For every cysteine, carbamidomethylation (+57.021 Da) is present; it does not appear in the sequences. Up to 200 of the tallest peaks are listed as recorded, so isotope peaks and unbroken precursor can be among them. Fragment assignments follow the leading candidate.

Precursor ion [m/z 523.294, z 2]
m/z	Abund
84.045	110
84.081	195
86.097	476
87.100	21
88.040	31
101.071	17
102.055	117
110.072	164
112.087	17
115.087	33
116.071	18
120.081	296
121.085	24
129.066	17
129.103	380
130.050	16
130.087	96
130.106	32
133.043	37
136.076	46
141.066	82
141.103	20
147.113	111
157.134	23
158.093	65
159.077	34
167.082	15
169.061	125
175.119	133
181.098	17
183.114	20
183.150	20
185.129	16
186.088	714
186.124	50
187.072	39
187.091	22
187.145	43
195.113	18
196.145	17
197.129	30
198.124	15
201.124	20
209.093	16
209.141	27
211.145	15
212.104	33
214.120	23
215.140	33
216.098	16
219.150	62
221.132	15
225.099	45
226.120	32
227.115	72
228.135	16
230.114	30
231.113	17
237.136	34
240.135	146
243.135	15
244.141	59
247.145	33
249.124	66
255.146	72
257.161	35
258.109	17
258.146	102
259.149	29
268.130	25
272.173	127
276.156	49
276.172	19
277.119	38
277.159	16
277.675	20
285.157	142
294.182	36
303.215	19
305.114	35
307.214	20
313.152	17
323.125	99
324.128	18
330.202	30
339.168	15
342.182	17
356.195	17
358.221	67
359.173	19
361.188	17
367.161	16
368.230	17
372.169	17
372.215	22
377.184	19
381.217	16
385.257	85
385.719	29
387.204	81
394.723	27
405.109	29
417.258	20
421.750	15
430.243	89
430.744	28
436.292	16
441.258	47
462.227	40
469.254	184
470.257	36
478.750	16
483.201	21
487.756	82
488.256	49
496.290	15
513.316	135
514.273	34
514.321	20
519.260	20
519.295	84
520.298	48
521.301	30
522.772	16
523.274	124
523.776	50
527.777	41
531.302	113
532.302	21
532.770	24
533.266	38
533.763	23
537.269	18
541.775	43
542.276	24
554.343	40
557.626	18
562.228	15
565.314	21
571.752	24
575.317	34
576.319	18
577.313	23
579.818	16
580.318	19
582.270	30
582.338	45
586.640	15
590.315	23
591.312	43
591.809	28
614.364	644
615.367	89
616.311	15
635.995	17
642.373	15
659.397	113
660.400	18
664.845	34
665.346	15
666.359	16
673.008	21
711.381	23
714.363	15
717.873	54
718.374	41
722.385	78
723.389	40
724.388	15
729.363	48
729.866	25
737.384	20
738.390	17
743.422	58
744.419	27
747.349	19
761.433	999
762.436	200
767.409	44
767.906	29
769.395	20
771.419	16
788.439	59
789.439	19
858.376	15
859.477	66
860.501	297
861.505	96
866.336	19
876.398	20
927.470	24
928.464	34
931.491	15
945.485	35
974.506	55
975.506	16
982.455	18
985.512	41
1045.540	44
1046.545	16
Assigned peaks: 147.113 y1+ +K; 519.295 y4+ +CVL; 761.433 y6+ +EI; 381.217 y6++; 860.501 y7+ +V; 186.088 b2+ +NA; 285.157 b3+ +V; 129.103 y1-H2O+; 130.087 y1-NH3+; 743.422 y6-H2O+; 372.215 y6-H2O++; 421.750 y7-H2O++; 169.061 b2-NH3+; 268.130 b3-NH3+; 158.093 a2+; 257.161 a3+; 84.045 immonium E-H2O; 84.081 immonium K-NH3; 86.097 immonium L/I; 102.055 immonium E; 133.043 immonium C(cam); 87.100 immonium L/I 13C; 130.106 y1-H2O+ 13C; 187.091 b2+ 13C; 520.298 y4+ 13C; 521.301 y4+ 13C2; 744.419 y6-H2O+ 13C; 762.436 y6+ 13C; 861.505 y7+ 13C
First choice: NAVEICVLK (confidence 0.90)
PTMs: only the fixed ones
Elemental formula: C45H80N12O14S
Calculated mass: 1044.5638 Da
Intensity explained: 39%
Bonds covered: 4 of 8
Observed mass: 1044.573 Da
Residues the ladder does not order: N1-A2, E4-I5, C6-L8

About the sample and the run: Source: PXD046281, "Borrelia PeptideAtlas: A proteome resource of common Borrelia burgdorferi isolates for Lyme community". Sample from Borreliella burgdorferi. Recorded for this sample: run type: fraction series; strain: B31-5A4; extract: total proteome, high pH reversed-phase fractionation; fraction: fraction 10.